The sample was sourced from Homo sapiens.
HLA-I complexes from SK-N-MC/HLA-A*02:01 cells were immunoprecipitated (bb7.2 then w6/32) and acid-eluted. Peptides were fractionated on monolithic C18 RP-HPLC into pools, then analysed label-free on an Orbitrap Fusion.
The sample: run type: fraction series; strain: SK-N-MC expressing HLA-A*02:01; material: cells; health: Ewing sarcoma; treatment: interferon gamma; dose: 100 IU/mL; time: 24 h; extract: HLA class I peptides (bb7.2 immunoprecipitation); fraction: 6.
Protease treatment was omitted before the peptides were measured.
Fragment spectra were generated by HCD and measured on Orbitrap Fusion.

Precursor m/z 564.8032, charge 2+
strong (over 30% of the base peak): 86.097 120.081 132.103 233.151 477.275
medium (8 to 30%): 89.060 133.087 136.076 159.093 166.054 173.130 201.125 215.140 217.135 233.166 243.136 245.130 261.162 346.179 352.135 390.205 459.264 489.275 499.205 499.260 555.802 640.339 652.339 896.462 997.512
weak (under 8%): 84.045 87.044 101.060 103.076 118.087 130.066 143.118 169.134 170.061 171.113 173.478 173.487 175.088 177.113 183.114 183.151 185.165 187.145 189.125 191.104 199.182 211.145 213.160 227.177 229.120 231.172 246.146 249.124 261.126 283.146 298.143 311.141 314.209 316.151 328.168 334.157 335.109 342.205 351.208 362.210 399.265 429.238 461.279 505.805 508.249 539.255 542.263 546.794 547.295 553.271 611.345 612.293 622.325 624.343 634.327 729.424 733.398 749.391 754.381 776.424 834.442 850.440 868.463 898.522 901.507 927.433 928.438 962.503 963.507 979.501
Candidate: FLEVYPFTL
P(correct): 99%
Mods: none
Theoretical neutral mass: 1127.5903 Da
Error: +1.4 ppm
Intensity explained: 64%
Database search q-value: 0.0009
Protein: Gamma-interferon-inducible protein 16 (IFI16, Q16666)
Residues: 641-649
Organism: Homo sapiens
Neutral mass: 1127.592 Da
Residues whose order the peaks leave open: F1-L2
Labelled peaks: imm(E-H2O) = 84.045; imm(L/I) = 86.097; imm(F) = 120.081; y1 = 132.103; imm(Y) = 136.076; EV-CO internal = 201.125; y2-H2O = 215.140; PF-CO internal = 217.135; EV internal = 229.120; y2 = 233.151; a2 = 233.166; LE internal = 243.136; PF internal = 245.130; FT internal = 249.124; YP internal = 261.126; b2 = 261.162; PFT-H2O internal = 328.168; LEV internal = 342.205; PFT internal = 346.179; a3 = 362.210; b3 = 390.205; y4-H2O = 459.264; a4 = 461.279; y4 = 477.275; b4 = 489.275; precursor-H2O^2 = 555.802; y5-H2O = 622.325; a5 = 624.343; b5-H2O = 634.327; y5 = 640.339; b5 = 652.339; b6 = 749.391; y7-H2O = 850.440; a7 = 868.463; b7 = 896.462; b8-H2O = 979.501; b8 = 997.512